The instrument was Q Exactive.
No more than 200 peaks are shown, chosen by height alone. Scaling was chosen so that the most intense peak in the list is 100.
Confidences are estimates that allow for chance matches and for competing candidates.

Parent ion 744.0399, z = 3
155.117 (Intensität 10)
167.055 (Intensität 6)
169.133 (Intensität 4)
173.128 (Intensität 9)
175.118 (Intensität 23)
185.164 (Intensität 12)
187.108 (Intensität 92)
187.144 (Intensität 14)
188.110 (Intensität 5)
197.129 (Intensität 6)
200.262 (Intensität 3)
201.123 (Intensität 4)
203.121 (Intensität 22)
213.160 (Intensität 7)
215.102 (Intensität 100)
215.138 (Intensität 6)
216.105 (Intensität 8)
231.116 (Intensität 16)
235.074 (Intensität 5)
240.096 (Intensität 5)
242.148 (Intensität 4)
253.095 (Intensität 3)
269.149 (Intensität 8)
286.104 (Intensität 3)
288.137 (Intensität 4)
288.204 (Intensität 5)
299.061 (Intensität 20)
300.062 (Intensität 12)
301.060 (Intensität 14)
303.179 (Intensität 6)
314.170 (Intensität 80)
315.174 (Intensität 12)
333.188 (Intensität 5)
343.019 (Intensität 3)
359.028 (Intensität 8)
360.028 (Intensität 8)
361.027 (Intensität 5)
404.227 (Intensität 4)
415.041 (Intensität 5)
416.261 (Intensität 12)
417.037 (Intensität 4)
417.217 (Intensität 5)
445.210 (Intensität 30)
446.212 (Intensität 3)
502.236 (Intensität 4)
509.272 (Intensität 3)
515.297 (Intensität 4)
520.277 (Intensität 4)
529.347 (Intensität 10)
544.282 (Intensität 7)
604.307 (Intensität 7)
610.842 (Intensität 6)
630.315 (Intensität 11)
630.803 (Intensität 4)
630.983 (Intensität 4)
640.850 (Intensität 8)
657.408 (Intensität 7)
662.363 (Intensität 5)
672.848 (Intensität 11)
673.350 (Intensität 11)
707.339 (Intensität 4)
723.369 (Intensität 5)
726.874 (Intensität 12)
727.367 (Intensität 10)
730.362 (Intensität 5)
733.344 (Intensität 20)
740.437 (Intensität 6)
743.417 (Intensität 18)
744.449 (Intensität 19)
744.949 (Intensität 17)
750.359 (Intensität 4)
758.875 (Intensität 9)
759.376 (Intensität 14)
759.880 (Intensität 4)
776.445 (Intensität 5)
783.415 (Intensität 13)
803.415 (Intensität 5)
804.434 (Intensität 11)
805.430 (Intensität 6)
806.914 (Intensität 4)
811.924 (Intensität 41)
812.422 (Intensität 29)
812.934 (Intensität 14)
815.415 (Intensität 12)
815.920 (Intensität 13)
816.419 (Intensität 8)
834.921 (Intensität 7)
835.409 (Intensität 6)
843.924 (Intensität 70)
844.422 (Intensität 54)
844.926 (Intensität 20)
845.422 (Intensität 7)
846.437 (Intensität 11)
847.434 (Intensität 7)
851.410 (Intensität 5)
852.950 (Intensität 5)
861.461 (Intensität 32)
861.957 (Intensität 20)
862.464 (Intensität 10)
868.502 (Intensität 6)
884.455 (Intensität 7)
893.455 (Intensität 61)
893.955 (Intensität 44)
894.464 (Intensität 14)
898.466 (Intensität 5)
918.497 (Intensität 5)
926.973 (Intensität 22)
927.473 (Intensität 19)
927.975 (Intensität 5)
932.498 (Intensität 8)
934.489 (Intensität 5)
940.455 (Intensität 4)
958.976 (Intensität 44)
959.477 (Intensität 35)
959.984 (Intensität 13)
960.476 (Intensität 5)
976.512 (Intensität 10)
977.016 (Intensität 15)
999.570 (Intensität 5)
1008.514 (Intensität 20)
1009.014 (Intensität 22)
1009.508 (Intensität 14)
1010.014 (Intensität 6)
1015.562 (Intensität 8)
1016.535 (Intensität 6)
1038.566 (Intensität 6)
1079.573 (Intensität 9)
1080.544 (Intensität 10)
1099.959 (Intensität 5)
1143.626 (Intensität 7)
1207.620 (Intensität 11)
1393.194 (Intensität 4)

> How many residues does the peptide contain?
19 amino acid residues.

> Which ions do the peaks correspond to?
ion	m/z
y1 +R	175.118
y2 +Q	303.179
y3 +L	416.261
y4 +L	529.347
y5 +Q	657.408
y6 +M[Oxidation]	804.434
y7 +Q	932.498
y8 +F	1079.573
y9 +Q	1207.620
y9^2	604.307
y10^2 +H	672.848
y11^2 +D	730.362
y12^2 +G	758.875
y13^2 +L	815.415
y14^2 +G	843.924
y15^2 +V	893.455
y16^2 +M	958.976
y17^2 +V	1008.514
b2 +DV	215.102
b3 +V	314.170
b4 +M	445.210
b5 +V	544.282
y6-CH4SO	740.437
y7-CH4SO	868.502
y8-CH4SO	1015.562
y9-CH4SO	1143.626
y10-CH4SO^2	640.850
y12-CH4SO^2	726.874
y12-NH3^2	750.359
y13-CH4SO^2	783.415
y13-NH3^2	806.914
y14-CH4SO^2	811.924
y14-H2O^2	834.921
y14-NH3^2	835.409
y15-CH4SO^2	861.461
y15-H2O^2	884.455
y16-CH4SO^2	926.973
y17-CH4SO^2	976.512
a2	187.108
a4	417.217
internal VM-CO	203.121
internal VM	231.116
internal QL	242.148
internal DH	253.095
internal MVG	288.137
a2+i	188.110
b2+i	216.105
b3+i	315.174
b4+i	446.212
y10^2+i	673.350
y12-CH4SO^2+i	727.367
y12^2+i	759.376
y12^2+2i	759.880
y6+i	805.430
y14-CH4SO^2+i	812.422
y14-CH4SO^2+2i	812.934
y13^2+i	815.920
y13^2+2i	816.419
y14^2+i	844.422
y14^2+2i	844.926
y14^2+3i	845.422
y15-CH4SO^2+i	861.957
y15-CH4SO^2+2i	862.464
y15^2+i	893.955
y15^2+2i	894.464
y16-CH4SO^2+i	927.473
y16-CH4SO^2+2i	927.975
y16^2+i	959.477
y16^2+2i	959.984
y16^2+3i	960.476
y17-CH4SO^2+i	977.016
y17^2+i	1009.014
y17^2+2i	1009.508
y17^2+3i	1010.014

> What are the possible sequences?
DVVMVGLGDHQFQM[Oxidation]QLLQR
Estimated confidence: 99%
Runners-up: -

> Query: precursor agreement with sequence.
Using the theoretical m/z of 744.0418, one obtains an error of -2.5 ppm.

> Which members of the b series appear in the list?
b2, b3, b4 and b5.

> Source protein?
Condensin-2 complex subunit G2 (NCAPG2, Q86XI2), residues 890 to 908.